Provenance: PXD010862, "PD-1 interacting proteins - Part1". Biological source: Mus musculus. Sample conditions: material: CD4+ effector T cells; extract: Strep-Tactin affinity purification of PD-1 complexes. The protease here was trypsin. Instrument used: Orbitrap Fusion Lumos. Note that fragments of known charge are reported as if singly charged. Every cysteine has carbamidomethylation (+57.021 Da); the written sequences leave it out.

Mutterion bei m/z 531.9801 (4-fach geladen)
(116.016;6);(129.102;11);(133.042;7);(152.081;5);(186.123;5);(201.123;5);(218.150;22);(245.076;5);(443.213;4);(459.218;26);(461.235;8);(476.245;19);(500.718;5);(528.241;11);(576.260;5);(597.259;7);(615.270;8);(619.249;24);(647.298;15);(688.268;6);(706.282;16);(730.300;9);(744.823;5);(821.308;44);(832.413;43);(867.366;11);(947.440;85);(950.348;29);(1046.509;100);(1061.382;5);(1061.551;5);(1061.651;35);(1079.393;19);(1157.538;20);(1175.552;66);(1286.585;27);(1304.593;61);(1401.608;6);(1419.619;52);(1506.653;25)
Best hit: KGTGDCSDEEVDGKADGADAK (prob. 99%)
Mods: only the fixed ones; Mass error: -0.0 ppm; Explained intensity: 86%; Bonds covered: 13 of 20; Organism: Mus musculus
Annotated peaks:
y2 +AK 218.150
y5 +GAD 461.235
y6 +D 576.260
y7 +A 647.298
y9 +GK 832.413
y10 +D 947.440
y11 +V 1046.509
y12 +E 1175.552
y13 +E 1304.593
y14 +D 1419.619
y15 +S 1506.653
b2 +KG 186.123
b5 +TGD 459.218
b6 +C 619.249
b7 +S 706.282
b8 +D 821.308
b9 +E 950.348
b10 +E 1079.393
y1-H2O 129.102
y2-NH3 201.123
y12-H2O 1157.538
y13-H2O 1286.585
y14-H2O 1401.608
y15-H2O 2+ 744.823
b7-H2O 688.268
b10-H2O 1061.382
int. DE 245.076
imm. C(cam) 133.042